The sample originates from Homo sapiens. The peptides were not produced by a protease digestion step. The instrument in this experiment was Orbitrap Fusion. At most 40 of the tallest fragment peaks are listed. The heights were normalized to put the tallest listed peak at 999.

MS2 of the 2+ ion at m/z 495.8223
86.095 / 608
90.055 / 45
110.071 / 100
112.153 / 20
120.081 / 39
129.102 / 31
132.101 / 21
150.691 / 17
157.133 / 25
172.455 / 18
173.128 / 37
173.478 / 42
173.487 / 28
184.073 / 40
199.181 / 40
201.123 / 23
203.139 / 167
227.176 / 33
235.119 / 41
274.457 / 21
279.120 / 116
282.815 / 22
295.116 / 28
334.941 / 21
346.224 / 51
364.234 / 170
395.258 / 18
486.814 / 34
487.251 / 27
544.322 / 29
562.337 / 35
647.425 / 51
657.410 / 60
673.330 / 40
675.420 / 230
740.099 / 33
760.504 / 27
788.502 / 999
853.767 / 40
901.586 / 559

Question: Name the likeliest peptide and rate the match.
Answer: LLHPTIILA
Match probability: 99%

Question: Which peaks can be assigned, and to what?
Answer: 90.055 (y1), 203.139 (y2), 227.176 (b2), 364.234 (b3), 562.337 (b5), 675.420 (b6), 788.502 (b7), 901.586 (b8), 346.224 (b3-H2O), 544.322 (b5-H2O), 657.410 (b6-H2O), 199.181 (a2), 647.425 (a6), 760.504 (a7), 486.814 (prec-H2O 2+), 235.119 (internal HP), 86.095 (Imm-L/I), 110.071 (Imm-H)

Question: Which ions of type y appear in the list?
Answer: y1 and y2.

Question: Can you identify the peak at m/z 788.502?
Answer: m/z 788.502: b7, the first 7 residues (LLHPTII), charge 1+.